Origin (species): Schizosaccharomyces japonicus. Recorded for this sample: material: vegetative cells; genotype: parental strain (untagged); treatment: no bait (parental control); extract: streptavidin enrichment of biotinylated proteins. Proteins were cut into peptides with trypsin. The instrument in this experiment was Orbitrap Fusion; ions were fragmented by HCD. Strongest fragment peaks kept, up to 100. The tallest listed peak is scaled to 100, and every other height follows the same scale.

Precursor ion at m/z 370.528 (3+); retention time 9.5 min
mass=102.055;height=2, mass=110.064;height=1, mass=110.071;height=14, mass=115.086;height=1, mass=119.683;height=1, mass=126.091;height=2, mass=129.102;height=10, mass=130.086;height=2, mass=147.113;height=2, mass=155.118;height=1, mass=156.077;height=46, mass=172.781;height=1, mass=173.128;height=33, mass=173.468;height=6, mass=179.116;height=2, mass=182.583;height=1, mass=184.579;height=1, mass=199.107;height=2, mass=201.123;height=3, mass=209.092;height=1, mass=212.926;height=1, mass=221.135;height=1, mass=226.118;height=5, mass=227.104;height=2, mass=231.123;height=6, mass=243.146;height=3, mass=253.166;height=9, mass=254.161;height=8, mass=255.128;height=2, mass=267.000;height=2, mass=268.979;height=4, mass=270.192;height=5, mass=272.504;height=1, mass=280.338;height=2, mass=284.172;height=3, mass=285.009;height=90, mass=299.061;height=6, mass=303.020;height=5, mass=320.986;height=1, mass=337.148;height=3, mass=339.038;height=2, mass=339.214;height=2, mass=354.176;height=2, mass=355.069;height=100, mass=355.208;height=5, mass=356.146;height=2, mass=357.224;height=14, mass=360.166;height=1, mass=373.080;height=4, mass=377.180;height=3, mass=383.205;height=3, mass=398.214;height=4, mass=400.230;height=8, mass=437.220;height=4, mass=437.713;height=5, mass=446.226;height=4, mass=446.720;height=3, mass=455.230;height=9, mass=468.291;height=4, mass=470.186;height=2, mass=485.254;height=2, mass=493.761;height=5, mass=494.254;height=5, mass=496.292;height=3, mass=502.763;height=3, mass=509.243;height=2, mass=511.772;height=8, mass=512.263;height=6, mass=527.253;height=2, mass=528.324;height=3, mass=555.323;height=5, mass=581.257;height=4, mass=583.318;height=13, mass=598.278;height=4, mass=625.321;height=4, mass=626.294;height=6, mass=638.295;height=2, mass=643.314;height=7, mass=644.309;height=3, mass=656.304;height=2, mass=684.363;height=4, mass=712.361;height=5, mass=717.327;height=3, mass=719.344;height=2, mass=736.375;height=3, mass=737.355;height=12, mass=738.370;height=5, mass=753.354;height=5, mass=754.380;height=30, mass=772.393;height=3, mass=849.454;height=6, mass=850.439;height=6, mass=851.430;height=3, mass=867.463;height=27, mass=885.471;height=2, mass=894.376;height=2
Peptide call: SLRPEENKH
Est. probability: 0.99
Formula: C46H76N16O16 | Backbone bonds with an ion: 8 of 8 | From protein: Ketol-acid reductoisomerase, mitochondrial (ilv5, B6JVI5) | Position in protein: 417-425 | Taxon: Schizosaccharomyces japonicus | Residues whose order the peaks leave open: none
Marked peaks: 156.077 -> y1, 173.128 -> a2, 357.224 -> b3, 110.071 -> Imm-H, 583.318 -> b5, 455.230 -> y7 2+, 511.772 -> y8 2+, 712.361 -> b6, 555.323 -> a5, 753.354 -> y6, 684.363 -> a6, 598.278 -> internal PEENK, 398.214 -> y3, 446.226 -> y7-H2O 2+, 201.123 -> b2, 446.720 -> y7-NH3 2+, 377.180 -> y6 2+, 383.205 -> internal RPE, 284.172 -> y2, 502.763 -> y8-H2O 2+, 656.304 -> y5, 527.253 -> y4, 356.146 -> internal PEE, 339.214 -> b3-H2O, 509.243 -> y4-H2O, 470.186 -> internal PEEN, 638.295 -> y5-H2O, 179.116 -> b3 2+, 102.055 -> Imm-E, 255.128 -> y4-H2O 2+